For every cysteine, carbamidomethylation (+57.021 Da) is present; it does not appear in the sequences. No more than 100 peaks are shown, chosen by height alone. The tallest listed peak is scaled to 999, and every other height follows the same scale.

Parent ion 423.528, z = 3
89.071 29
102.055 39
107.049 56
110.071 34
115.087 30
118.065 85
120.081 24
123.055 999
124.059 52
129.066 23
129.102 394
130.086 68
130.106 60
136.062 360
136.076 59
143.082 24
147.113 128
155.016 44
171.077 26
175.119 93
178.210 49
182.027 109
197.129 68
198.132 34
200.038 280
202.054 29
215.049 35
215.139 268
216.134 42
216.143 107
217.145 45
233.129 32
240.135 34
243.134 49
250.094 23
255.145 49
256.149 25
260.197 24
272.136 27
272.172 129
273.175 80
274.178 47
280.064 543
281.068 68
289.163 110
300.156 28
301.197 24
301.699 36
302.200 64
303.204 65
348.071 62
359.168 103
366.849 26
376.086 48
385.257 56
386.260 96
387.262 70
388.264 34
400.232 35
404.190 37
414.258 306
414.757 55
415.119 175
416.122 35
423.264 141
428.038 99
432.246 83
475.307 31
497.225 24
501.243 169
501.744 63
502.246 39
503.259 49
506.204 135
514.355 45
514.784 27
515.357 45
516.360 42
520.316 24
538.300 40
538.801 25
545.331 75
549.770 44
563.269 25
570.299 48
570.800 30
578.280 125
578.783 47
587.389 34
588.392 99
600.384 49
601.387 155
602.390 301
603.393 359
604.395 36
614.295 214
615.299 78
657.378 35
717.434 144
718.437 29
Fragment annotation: none
Rank 1: unidentified
Observed mass: 1267.562 Da

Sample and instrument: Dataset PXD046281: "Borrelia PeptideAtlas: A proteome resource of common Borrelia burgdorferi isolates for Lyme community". The sample originates from Borreliella burgdorferi.